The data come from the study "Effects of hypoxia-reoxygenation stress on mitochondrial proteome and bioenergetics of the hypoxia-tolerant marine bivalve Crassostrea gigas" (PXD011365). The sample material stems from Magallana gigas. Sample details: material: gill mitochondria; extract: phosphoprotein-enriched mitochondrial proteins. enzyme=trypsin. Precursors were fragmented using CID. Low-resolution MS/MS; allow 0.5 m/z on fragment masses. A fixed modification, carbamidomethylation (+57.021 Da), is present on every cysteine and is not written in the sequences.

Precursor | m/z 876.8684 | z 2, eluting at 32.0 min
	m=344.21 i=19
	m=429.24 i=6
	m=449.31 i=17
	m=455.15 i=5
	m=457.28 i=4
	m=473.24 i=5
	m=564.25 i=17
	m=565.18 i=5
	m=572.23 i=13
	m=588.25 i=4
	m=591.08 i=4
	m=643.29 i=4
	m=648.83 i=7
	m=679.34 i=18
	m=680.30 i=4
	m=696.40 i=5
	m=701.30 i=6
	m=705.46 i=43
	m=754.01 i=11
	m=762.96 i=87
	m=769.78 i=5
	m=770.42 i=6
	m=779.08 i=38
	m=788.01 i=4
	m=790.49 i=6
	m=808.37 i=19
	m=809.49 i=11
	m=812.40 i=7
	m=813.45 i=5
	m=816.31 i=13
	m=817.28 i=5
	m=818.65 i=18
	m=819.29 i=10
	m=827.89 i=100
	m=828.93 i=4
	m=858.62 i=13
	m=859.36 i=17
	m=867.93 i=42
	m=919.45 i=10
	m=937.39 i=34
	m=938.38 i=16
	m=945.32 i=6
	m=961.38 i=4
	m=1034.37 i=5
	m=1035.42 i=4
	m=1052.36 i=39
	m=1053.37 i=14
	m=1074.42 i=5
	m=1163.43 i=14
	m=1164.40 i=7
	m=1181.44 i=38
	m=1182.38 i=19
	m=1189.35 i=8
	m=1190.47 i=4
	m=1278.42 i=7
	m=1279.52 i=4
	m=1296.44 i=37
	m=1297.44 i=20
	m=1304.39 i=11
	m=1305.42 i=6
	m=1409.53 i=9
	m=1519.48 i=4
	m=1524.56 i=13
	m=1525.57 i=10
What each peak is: 449.31 = y4, 564.25 = y5 +D, 679.34 = y6 +D, 808.37 = y7 +E, 937.39 = y8 +E, 1052.36 = y9 +D, 1181.44 = y10 +E, 1296.44 = y11 +D, 648.83 = y11++, 1409.53 = y12 +L, 705.46 = y12++, 1524.56 = y13 +D, 762.96 = y13++, 457.28 = b4, 572.23 = b5 +D, 701.30 = b6 +E, 816.31 = b7 +D, 945.32 = b8 +E, 1074.42 = b9 +E, 1189.35 = b10 +D, 1304.39 = b11 +D, 1519.48 = b13 +SK, 919.45 = y8-H2O, 1034.37 = y9-H2O, 1163.43 = y10-H2O, 1278.42 = y11-H2O, 754.01 = y13-H2O++, 429.24 = a4, 344.21 = b3 or y3-H2O, 867.93 = p-H2O++, 565.18 = y5 13C, 680.30 = y6 13C, 809.49 = y7 13C, 817.28 = b7 13C, 938.38 = y8 13C, 1053.37 = y9 13C, 1182.38 = y10 13C, 1190.47 = b10 13C, 1297.44 = y11 13C, 1305.42 = b11 13C, 1525.57 = y13 13C
Call: VEDLDEDEEDDSKSK
P(correct): 99%
Mods: none | Elemental formula: C69H109N17O36 | Calculated mass: 1751.7221 Da | Error: +0.1 ppm | Matched intensity: 71% | Precursor neutral mass: 1751.722 Da